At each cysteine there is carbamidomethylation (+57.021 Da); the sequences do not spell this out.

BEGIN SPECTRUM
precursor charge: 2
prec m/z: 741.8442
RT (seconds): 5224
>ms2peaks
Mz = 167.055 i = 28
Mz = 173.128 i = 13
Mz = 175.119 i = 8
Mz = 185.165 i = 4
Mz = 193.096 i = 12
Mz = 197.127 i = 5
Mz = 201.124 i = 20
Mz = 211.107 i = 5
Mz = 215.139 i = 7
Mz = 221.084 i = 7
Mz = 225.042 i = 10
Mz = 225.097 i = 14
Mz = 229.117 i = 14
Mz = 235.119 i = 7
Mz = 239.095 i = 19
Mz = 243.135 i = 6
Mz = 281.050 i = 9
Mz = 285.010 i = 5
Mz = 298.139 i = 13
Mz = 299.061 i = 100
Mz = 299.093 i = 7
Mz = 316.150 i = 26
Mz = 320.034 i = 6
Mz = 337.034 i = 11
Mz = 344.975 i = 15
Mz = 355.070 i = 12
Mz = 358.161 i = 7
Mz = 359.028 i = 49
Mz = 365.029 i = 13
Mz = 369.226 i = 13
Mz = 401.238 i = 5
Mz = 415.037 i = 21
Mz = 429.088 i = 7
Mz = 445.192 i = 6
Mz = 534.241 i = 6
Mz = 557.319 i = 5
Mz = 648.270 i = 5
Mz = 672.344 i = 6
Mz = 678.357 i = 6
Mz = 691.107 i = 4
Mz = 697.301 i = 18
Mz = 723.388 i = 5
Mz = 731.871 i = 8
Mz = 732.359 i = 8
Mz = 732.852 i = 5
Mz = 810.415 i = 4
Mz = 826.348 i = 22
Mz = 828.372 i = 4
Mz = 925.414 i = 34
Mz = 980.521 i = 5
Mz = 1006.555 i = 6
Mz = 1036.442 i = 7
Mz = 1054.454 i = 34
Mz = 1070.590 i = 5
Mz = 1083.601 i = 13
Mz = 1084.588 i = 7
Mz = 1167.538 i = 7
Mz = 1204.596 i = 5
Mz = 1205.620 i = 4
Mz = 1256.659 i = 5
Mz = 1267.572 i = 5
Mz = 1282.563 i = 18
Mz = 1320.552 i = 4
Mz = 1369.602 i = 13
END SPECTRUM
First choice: LSDLEVEYEEEK (99%)
Formula: C64H99N13O27
Precursor mass error: -2.4 ppm
Bonds covered: 8 of 11
Protein: Valine--tRNA ligase (valS, O67411)
Position in protein: 183-194
Taxon: Aquifex aeolicus
Measured neutral mass: 1481.674 Da
Specificity: one end was not made by the enzyme
Fragment assignments: 173.128 (a_2); 201.124 (b_2); 298.139 (b_3-H2O); 316.150 (b_3); 358.161 (internal DLE); 445.192 (internal SDLE); 534.241 (y_4); 697.301 (y_5); 826.348 (y_6); 925.414 (y_7); 1036.442 (y_8-H2O); 1054.454 (y_8); 1167.538 (y_9); 1282.563 (y_10); 1369.602 (y_11)

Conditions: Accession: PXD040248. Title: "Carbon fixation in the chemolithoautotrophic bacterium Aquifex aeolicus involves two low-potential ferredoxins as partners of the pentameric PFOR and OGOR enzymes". Species of origin: Aquifex aeolicus. Peptides were generated by digestion with trypsin. Precursors were fragmented using HCD; instrument: Q Exactive.